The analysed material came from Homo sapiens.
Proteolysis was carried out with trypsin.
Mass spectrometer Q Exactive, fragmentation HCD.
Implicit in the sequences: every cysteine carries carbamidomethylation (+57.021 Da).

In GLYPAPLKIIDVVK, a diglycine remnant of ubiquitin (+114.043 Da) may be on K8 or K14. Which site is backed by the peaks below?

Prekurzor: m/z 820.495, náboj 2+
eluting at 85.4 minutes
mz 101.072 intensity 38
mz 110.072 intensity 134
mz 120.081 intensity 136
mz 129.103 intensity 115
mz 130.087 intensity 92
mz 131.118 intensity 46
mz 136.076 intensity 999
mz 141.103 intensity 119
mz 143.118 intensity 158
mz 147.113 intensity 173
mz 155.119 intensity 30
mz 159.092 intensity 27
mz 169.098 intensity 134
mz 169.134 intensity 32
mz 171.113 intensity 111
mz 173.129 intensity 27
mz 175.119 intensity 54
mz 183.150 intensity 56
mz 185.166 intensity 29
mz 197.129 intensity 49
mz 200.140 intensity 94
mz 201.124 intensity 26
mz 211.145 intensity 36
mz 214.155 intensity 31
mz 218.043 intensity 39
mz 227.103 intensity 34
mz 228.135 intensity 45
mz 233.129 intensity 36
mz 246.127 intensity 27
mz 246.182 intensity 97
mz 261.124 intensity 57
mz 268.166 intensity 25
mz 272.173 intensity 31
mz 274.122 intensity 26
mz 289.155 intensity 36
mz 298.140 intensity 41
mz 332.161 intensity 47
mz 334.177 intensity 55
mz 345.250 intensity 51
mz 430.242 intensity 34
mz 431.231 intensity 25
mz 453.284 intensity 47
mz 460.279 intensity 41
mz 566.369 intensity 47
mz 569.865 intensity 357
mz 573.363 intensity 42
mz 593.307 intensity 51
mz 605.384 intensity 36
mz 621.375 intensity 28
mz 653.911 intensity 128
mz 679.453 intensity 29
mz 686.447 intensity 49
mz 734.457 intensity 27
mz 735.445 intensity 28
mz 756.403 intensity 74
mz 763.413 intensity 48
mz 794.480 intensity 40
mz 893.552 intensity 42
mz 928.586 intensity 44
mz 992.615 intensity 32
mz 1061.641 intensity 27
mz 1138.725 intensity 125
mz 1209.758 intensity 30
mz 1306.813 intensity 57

The location is K8: GLYPAPLK[GG]IIDVVK. Compatible with y1 at 147.113, y2 at 246.182 and y3 at 345.250: K8. Not compatible: K14.

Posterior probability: 0.99
Identified fragments: 129.103 [y1-H2O], 130.087 [y1-NH3], 136.076 [imm. Y], 141.103 [internal-PA-CO], 143.118 [a2], 147.113 [y1], 169.098 [internal-PA], 171.113 [b2], 183.150 [internal-PL-CO], 211.145 [internal-PL], 233.129 [internal-YP-CO], 246.182 [y2], 261.124 [internal-YP], 332.161 [internal-YPA], 334.177 [b3], 345.250 [y3], 431.231 [b4], 453.284 [internal-PLK[GG]], 460.279 [y4], 566.369 [internal-PLK[GG]I], 569.865 [y9²⁺], 573.363 [y5], 605.384 [y10²⁺], 621.375 [internal-PAPLK[GG]], 653.911 [y11²⁺], 679.453 [internal-PLK[GG]II], 686.447 [y6], 734.457 [internal-PAPLK[GG]I], 735.445 [y12²⁺], 794.480 [internal-PLK[GG]IID], 928.586 [y7], 1138.725 [y9], 1209.758 [y10], 1306.813 [y11]